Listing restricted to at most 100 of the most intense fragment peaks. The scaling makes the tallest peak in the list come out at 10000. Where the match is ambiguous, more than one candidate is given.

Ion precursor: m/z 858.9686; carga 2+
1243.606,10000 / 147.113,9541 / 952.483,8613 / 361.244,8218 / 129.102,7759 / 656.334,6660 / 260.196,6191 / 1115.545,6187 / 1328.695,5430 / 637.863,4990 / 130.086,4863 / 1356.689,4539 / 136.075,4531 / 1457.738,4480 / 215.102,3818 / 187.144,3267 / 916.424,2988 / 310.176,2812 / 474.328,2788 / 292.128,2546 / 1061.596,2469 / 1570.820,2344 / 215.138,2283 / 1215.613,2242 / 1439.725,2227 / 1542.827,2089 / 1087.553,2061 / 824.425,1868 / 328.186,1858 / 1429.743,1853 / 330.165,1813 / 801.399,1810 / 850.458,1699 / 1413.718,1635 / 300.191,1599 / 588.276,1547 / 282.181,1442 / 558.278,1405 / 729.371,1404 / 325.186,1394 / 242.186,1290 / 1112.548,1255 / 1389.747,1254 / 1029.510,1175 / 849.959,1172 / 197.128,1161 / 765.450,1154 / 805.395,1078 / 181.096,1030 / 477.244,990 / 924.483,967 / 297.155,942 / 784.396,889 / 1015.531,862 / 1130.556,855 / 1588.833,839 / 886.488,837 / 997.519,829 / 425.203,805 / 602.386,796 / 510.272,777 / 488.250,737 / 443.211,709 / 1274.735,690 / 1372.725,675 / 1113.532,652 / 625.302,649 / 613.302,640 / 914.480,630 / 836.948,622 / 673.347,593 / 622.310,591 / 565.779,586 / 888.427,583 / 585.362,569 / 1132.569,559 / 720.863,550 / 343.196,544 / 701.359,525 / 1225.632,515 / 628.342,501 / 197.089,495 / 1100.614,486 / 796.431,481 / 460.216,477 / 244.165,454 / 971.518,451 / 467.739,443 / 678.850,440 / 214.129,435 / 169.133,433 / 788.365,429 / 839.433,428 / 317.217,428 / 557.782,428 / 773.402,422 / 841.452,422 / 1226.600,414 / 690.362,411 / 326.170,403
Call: [+42.0106]-ATIDGRPAQYQITLK
Confidence in the match: very strong, 99%
Could also be: nothing close
Modifications: acetylation on the N-terminus
Chemical formula: C76H125N21O24
Calculated monoisotopic mass: 1715.9206 Da
Precursor error: +1.2 ppm
Matched intensity: 83%
Cleavages seen: 11 of 14
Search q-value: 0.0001
Order taken from the database: A1-T2, G5-R6, P7-A8
Peaks accounted for: y1 = 147.11 | y2 = 260.20 | y3 = 361.24 | y4 = 474.33 | y5 = 602.39 | y6 = 765.45 | y9 = 1061.60 | y11^2 = 637.86 | y12 = 1389.75 | b2 = 215.10 | b3 = 328.19 | b4 = 443.21 | b6 = 656.33 | b8 = 824.43 | b9 = 952.48 | b10 = 1115.55 | b10^2 = 558.28 | b11 = 1243.61 | b11^2 = 622.31 | b12 = 1356.69 | b12^2 = 678.85 | b13 = 1457.74 | b13^2 = 729.37 | b14 = 1570.82 | y1-H2O = 129.10 | y1-NH3 = 130.09 | y2-H2O = 242.19 | y5-NH3 = 585.36 | y12-NH3 = 1372.73 | b2-H2O = 197.09 | b3-H2O = 310.18 | b4-H2O = 425.20 | b9-H2O^2 = 467.74 | b11-H2O^2 = 613.30 | b13-H2O = 1439.73 | b13-NH3^2 = 720.86 | a3 = 300.19 | a6 = 628.34 | a8 = 796.43 | a9 = 924.48 | a10 = 1087.55 | a11 = 1215.61 | a12 = 1328.70 | a13 = 1429.74 | a14 = 1542.83 | p-H2O^2 = 849.96 | p-NH3^2 = 850.46 | int. TI-CO = 187.14 | int. TI-H2O = 197.13 | int. GR = 214.13 | int. TI = 215.14 | int. QY = 292.13 | int. PAQ = 297.16 | int. QIT-H2O = 325.19 | int. TID = 330.17 | int. QIT = 343.20 | int. PAQY = 460.22 | int. PAQYQ = 588.28 | int. PAQYQI = 701.36 | Y immonium = 136.08

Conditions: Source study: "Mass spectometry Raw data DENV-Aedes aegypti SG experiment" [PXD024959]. Organisms in this study: Aedes aegypti and Dengue virus. Proteolytic enzyme: trypsin.